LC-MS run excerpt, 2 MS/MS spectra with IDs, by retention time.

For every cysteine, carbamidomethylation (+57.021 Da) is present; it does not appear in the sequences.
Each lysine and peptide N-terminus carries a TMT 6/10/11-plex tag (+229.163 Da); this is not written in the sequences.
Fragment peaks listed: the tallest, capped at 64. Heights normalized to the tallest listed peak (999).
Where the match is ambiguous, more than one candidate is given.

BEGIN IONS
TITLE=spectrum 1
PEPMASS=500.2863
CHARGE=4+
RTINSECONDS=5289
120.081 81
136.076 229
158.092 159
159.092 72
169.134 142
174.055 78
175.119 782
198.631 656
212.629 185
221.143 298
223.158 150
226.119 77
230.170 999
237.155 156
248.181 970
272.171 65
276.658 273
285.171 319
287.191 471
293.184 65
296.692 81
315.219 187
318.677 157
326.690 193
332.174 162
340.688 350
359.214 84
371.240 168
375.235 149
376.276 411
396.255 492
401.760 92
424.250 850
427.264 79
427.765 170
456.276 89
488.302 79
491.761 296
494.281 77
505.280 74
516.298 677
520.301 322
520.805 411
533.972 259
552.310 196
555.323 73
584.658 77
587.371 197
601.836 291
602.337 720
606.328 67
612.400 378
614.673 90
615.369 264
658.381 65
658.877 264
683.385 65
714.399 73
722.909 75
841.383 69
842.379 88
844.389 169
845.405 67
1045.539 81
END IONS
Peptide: GHQQLYWSHPRK at M+3
ID confidence: 99%
Formula: C86[13C]8H141N25[15N]2O21
Monoisotopic mass: 1994.1004 Da
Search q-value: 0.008
From protein: Small ribosomal subunit protein uS14 (RPS29, P62273)
Observed mass: 1997.116 Da (M+3 peak)
Annotated peaks: 376.276 y1+, 315.219 y3++, 427.264 y5++, 520.301 y6++, 601.836 y7++, 658.381 y8++, 287.191 b1+, 424.250 b2+, 212.629 b2++, 552.310 b3+, 276.658 b3++, 340.688 b4++, 612.400 y3-NH3+, 375.235 y4-NH3++, 332.174 b4-NH3++, 396.255 a2+, 136.076 Imm-Y, 159.092 Imm-W, 230.170 cleaved tag, 427.765 y5++ isotope, 520.805 y6++ isotope, 602.337 y7++ isotope, 658.877 y8++ isotope

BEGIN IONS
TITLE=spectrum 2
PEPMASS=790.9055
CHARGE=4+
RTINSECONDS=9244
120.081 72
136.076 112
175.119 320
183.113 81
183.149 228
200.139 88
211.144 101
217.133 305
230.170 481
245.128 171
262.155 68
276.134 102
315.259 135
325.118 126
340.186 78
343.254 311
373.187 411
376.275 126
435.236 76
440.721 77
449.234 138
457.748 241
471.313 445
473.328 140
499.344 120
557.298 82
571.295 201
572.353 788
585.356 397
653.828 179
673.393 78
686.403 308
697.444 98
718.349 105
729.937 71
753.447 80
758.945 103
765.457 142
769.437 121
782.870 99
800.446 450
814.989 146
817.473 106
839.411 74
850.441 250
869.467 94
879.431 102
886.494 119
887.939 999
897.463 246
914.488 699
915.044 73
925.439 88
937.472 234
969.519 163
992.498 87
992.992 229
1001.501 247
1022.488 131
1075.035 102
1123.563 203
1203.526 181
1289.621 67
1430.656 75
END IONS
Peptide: IQTNNNPFQVPIEEQRGDYDLNAVR at M+1
ID confidence: 98%
Formula: C134[13C]4H216N39[15N]O45
Monoisotopic mass: 3158.5948 Da
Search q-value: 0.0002
From protein: Transcription factor p65 (RELA, Q04206)
Observed mass: 3159.593 Da (M+1 peak)
Annotated peaks: 175.119 y1+, 850.441 y7+, 1022.488 y9+, 653.828 y11++, 718.349 y12++, 782.870 y13++, 839.411 y14++, 887.939 y15++, 937.472 y16++, 1001.501 y17++, 1075.035 y18++, 1123.563 y19++, 343.254 b1+, 471.313 b2+, 686.403 b4+, 800.446 b5+, 914.488 b6+, 1289.621 y11-NH3+, 879.431 y15-NH3++, 992.498 y17-H2O++, 992.992 y17-NH3++, 897.463 b6-NH3+, 315.259 a1+, 886.494 a6+, 183.149 int PI-CO, 211.144 int PI, 217.133 int PF-CO, 245.128 int PF, 276.134 int FQ, 340.186 int PIE, 373.187 int PFQ, 120.081 Imm-F, 136.076 Imm-Y, 230.170 cleaved tag

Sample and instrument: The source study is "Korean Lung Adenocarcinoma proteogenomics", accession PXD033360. The sample is from Homo sapiens. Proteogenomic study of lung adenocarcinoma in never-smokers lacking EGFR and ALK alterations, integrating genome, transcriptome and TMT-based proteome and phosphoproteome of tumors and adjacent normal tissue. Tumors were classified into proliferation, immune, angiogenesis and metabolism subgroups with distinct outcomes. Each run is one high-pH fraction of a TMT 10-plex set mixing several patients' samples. Experimental condition: material: lung tissue; clinical group: never-smoker lung adenocarcinoma without EGFR or ALK alteration; extract: tryptic peptides, high-pH reversed-phase fraction, global proteome; fraction: 13. The peptides result from digestion with trypsin. Setup: Q Exactive, HCD.